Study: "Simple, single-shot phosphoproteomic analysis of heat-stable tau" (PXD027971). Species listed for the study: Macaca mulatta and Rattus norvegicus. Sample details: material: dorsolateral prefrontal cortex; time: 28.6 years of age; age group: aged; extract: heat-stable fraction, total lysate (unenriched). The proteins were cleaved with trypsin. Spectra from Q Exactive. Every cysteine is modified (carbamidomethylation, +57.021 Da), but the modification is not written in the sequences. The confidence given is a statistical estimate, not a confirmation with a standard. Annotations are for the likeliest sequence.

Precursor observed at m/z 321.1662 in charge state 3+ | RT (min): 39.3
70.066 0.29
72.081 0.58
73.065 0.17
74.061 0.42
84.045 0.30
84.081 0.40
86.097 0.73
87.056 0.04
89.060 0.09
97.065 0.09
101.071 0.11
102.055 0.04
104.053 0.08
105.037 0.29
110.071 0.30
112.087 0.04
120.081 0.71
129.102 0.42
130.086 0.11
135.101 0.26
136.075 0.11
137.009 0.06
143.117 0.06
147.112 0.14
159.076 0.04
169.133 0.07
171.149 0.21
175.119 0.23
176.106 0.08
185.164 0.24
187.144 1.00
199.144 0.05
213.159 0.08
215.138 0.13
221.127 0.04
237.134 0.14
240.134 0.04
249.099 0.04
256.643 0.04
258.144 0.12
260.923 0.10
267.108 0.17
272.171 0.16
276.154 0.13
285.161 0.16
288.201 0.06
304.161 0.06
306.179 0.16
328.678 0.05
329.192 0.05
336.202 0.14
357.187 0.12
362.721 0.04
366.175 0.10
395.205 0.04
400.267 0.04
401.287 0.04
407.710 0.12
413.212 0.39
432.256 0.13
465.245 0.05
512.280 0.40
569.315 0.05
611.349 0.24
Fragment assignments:
175.119  y1 +R
304.161  y2 +E
432.256  y3 +K
569.315  y4 +H
285.161  y4^2
328.678  y5^2 +S
357.187  y6^2 +G
407.710  y7^2 +T
276.154  y4-18^2
221.127  a2
74.061  T immonium
84.045  E-18 immonium
84.081  K-17 immonium
102.055  E immonium
110.071  H immonium
112.087  R-17 immonium
120.081  F immonium
Peptide: FTGSHKER (confidence 0.99)
Modified residues: none; Chemical formula: C41H64N14O13; Calculated mass: 960.4777 Da; Error: -1.0 ppm; Bond coverage: 7 of 7; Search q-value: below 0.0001; Observed mass: 960.477 Da